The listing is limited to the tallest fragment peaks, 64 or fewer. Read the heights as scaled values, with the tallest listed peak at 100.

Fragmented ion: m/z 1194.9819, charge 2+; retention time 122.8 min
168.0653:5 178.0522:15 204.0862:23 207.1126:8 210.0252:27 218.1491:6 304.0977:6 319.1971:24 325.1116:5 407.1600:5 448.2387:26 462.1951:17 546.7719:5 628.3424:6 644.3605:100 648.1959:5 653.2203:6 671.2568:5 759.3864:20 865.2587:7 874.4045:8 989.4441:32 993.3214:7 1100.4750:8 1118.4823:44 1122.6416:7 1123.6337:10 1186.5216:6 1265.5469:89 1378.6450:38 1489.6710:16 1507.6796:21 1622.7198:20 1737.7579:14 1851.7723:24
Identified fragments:
* 218.15 = y2 +AK
* 319.20 = y3 +T
* 448.24 = y4 +E
* 644.36 = y6 +PV
* 759.39 = y7 +D
* 874.40 = y8 +D
* 989.44 = y9 +D
* 1118.48 = y10 +E
* 1265.55 = y11 +F
* 1378.65 = y12 +L
* 1507.68 = y13 +E
* 1622.72 = y14 +D
* 1851.77 = y16 +DN
* 407.16 = b4
* 653.22 = b6 +MD
* 1100.48 = y10-H2O
* 1489.67 = y13-H2O
* 865.26 = b8-NH3
* 993.32 = b9-H2O
* 207.11 = a2
* 304.10 = internal DGM
Suggested sequence: AYDGMDNDELFEDDDPVETAK
Reliability: very strong, 99%
Monoisotopic mass: 2387.9587 Da; Explained intensity: 78%; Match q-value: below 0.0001; Protein: Ribosome biogenesis protein BRX1 homolog (CG11583, Q9VZE6); Position in protein: 287-307; Protein's organism: Drosophila melanogaster; Residues whose order the peaks leave open: A1-G4, P16-V17, A20-K21

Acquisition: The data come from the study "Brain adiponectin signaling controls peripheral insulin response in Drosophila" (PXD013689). The specimen is from Drosophila melanogaster. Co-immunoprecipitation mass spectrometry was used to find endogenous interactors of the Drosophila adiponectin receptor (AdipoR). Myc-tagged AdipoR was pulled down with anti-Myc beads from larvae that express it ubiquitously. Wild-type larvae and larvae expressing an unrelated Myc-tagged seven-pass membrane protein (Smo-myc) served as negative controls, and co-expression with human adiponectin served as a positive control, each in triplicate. Enzyme: trypsin. What were the spectra measured on? Q Exactive.